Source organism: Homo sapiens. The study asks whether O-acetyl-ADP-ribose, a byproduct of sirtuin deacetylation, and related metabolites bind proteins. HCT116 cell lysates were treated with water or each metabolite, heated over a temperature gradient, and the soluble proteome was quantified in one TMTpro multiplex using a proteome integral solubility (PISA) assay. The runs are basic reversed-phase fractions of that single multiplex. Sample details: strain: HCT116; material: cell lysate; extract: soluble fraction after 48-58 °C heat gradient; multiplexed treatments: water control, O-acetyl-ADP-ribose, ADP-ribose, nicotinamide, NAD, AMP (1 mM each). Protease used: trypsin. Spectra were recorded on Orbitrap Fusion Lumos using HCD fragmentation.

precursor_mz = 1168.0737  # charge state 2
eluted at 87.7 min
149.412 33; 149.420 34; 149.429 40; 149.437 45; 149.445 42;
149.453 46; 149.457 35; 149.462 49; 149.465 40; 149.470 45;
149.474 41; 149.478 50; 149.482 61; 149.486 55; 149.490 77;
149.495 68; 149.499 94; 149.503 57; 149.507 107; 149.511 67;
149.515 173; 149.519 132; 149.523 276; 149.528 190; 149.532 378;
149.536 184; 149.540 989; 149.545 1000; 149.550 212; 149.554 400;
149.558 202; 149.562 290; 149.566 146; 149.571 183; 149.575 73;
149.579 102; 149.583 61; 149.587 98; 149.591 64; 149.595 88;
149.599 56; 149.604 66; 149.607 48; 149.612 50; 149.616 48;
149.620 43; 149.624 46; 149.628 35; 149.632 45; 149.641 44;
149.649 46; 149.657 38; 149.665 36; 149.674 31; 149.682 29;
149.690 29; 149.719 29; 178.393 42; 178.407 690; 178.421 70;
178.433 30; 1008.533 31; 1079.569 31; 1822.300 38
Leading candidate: [+304.2071]-AVEFQEAQAYADDNSLLF (confidence 0.60)
Ions assigned:
149.412 33 unassigned; 149.420 34 unassigned; 149.429 40 unassigned; 149.437 45 unassigned; 149.445 42 unassigned;
149.453 46 unassigned; 149.457 35 unassigned; 149.462 49 unassigned; 149.465 40 unassigned; 149.470 45 unassigned;
149.474 41 unassigned; 149.478 50 unassigned; 149.482 61 unassigned; 149.486 55 unassigned; 149.490 77 unassigned;
149.495 68 unassigned; 149.499 94 unassigned; 149.503 57 unassigned; 149.507 107 unassigned; 149.511 67 unassigned;
149.515 173 unassigned; 149.519 132 unassigned; 149.523 276 unassigned; 149.528 190 unassigned; 149.532 378 unassigned;
149.536 184 unassigned; 149.540 989 unassigned; 149.545 1000 unassigned; 149.550 212 unassigned; 149.554 400 unassigned;
149.558 202 unassigned; 149.562 290 unassigned; 149.566 146 unassigned; 149.571 183 unassigned; 149.575 73 unassigned;
149.579 102 unassigned; 149.583 61 unassigned; 149.587 98 unassigned; 149.591 64 unassigned; 149.595 88 unassigned;
149.599 56 unassigned; 149.604 66 unassigned; 149.607 48 unassigned; 149.612 50 unassigned; 149.616 48 unassigned;
149.620 43 unassigned; 149.624 46 unassigned; 149.628 35 unassigned; 149.632 45 unassigned; 149.641 44 unassigned;
149.649 46 unassigned; 149.657 38 unassigned; 149.665 36 unassigned; 149.674 31 unassigned; 149.682 29 unassigned;
149.690 29 unassigned; 149.719 29 unassigned; 178.393 42 unassigned; 178.407 690 unassigned; 178.421 70 unassigned;
178.433 30 unassigned; 1008.533 31 b6; 1079.569 31 b7; 1822.300 38 unassigned